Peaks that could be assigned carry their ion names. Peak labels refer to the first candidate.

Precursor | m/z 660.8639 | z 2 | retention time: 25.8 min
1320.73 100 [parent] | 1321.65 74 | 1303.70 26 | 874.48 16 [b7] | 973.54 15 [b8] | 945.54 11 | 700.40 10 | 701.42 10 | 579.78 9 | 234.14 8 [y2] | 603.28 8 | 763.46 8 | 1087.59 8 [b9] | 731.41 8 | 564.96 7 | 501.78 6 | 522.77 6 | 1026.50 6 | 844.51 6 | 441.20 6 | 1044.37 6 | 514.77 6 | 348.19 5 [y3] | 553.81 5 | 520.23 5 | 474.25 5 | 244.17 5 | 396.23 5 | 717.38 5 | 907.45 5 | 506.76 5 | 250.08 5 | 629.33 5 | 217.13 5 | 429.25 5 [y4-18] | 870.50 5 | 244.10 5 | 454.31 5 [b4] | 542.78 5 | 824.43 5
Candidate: ALLREYQVNSK
Conf.: 0.80
Not ruled out: -
Observed mass: 1319.713 Da

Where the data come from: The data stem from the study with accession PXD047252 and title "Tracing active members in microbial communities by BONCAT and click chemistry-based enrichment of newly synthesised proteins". The study covers Saccharomyces cerevisiae and Escherichia coli str. K-12 substr. W3110. The study develops a workflow to enrich newly synthesised proteins labelled by BONCAT (azidohomoalanine) using click chemistry and streptavidin affinity capture for metaproteomics. It was tested on a mixture of AHA-labelled E. coli shifted from glucose to lactose and unlabelled yeast. It was then applied to a laboratory biogas reactor community shifted from glucose to ethanol. Ball-mill lysis, acetone or methanol/chloroform protein extraction, click-chemistry biotin tagging, enrichment on amino acid-blocked streptavidin beads with DTT elution, FASP tryptic digestion; nanoLC timsTOF Pro in PASEF mode. Experimental condition: extract: newly synthesised protein eluate (amino acid-blocked streptavidin beads). Digested with trypsin. Tandem mass spectra were obtained on Bruker Daltonics timsTOF series.